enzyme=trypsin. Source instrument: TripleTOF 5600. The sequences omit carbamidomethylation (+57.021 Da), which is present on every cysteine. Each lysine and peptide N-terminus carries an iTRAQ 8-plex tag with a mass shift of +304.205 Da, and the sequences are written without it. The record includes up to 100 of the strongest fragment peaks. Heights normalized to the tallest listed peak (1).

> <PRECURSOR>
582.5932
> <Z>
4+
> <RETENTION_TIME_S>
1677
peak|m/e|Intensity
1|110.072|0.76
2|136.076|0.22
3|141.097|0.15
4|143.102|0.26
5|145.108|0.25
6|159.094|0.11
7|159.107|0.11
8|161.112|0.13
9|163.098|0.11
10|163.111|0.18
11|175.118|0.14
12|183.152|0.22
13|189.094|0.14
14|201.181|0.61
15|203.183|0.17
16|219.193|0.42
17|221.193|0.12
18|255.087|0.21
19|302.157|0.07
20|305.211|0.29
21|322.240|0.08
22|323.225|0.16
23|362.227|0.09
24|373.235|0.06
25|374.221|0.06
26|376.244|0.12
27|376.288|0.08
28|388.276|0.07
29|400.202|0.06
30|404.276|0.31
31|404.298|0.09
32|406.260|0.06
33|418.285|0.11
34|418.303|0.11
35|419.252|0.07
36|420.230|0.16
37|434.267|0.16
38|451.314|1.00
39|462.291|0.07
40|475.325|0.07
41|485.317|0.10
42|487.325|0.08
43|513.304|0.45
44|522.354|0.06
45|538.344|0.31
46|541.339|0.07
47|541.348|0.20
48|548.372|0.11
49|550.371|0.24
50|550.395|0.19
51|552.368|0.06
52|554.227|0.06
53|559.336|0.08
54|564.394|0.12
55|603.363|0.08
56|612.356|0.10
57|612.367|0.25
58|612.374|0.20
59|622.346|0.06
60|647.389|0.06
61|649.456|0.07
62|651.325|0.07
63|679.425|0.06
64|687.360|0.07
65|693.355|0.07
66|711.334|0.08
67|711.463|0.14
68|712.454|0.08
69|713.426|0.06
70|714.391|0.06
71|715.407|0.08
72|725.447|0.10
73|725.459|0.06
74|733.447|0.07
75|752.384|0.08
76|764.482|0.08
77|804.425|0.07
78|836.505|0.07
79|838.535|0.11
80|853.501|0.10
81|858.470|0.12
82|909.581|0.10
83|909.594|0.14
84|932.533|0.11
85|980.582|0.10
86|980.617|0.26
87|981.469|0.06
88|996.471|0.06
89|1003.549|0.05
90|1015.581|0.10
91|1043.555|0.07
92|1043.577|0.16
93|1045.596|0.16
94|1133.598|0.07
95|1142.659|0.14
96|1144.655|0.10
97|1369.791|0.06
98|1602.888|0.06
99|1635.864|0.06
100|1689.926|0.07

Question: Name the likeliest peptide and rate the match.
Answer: VHAILAAHPLFESVSK
Probability: 0.99
Not ruled out: none

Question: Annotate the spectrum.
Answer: [(451.314, "y1"), (538.344, "y2"), (853.501, "y5"), (1602.888, "y12"), (404.276, "b1"), (541.339, "b2"), (612.374, "b3"), (725.459, "b4"), (838.535, "b5"), (909.581, "b6"), (980.617, "b7"), (559.336, "b8++"), (373.235, "b8+++"), (376.288, "a1"), (110.072, "imm(H)"), (305.211, "intact tag")]

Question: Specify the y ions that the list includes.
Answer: y1, y2, y5 and y12.

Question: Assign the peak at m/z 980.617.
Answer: The ion at m/z 980.617 is b7, corresponding to the first 7 residues (VHAILAA), charge 1+.